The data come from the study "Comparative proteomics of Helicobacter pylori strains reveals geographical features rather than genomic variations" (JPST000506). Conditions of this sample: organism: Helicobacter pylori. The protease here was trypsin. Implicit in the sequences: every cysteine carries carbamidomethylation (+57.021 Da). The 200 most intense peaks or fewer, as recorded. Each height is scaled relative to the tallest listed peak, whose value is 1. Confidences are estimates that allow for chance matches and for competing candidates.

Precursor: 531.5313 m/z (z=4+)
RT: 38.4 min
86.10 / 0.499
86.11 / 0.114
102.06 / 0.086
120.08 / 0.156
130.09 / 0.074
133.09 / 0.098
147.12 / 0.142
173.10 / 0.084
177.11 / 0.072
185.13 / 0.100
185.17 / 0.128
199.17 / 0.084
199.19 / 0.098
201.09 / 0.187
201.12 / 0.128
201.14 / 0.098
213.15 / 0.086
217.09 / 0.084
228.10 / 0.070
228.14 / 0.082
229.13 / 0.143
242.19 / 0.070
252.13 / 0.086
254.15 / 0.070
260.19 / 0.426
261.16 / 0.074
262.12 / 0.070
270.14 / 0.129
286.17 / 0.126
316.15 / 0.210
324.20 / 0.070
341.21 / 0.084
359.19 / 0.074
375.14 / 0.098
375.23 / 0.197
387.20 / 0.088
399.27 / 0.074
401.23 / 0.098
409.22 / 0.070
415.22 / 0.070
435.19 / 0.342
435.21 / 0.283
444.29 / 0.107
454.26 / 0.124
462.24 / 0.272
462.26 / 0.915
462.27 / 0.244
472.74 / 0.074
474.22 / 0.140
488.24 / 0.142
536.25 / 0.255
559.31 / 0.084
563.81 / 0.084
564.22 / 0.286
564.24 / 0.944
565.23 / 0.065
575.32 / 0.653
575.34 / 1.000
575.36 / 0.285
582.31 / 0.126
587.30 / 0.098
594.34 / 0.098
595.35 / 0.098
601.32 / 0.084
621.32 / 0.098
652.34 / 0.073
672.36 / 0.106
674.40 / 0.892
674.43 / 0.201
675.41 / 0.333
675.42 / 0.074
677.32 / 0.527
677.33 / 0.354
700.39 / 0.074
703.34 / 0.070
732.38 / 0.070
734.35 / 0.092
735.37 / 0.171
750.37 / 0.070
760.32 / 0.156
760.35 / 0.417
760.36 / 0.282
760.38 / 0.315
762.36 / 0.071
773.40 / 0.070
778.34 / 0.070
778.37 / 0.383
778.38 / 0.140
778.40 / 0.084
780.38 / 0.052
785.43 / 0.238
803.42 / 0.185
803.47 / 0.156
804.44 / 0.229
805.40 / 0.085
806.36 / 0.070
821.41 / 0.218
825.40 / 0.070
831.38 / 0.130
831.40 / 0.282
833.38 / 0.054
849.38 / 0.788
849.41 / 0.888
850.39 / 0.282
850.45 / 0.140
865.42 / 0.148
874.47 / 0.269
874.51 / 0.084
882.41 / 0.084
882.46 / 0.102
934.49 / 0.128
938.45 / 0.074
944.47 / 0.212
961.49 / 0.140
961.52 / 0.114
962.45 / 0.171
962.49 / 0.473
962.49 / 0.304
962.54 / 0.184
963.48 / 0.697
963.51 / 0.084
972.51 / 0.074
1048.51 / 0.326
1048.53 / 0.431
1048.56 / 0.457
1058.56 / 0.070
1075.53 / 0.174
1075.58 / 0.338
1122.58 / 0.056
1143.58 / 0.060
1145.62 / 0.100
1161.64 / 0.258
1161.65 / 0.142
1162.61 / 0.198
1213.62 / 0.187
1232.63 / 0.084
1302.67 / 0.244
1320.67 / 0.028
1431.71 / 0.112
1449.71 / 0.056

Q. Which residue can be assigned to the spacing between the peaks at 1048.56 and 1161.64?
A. Gap 113.08: leucine or isoleucine (L/I), residue mass 113.08.

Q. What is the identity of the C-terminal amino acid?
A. K, lysine.

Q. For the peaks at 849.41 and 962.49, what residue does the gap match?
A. The spacing of 113.08 matches leucine or isoleucine (L/I), whose residue mass is 113.08.

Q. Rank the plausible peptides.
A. RYDELTALLSSAEVISDIK (prob. 99%)

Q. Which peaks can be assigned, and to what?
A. y2 at 260.19 | y4 at 462.26 | y5 at 575.34 | y6 at 674.40 | y8 at 874.51 | y9 at 961.52 | y10 at 1048.56 | y11 at 1161.64 | b3 at 435.21 | b4 at 564.24 | b5 at 677.33 | b6 at 778.38 | b7 at 849.41 | b8 at 962.49 | b9 at 1075.58 | b10 at 1162.61 | b12 at 1320.67 | b13 at 1449.71 | y1-NH3 at 130.09 | y7-H2O at 785.43 | b6-H2O at 760.36 | b7-H2O at 831.40 | b8-H2O at 944.47 | b8-H2O(2+) at 472.74 | b9-NH3 at 1058.56 | b11-NH3 at 1232.63 | b12-H2O at 1302.67 | b12-NH3(2+) at 652.34 | b13-H2O at 1431.71 | a4 at 536.25 | int(ISD) at 316.15 | int(ELTA) at 415.22

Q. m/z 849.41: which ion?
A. Assignment for m/z 849.41: b7, i.e. the first 7 residues (RYDELTA), charge 1+.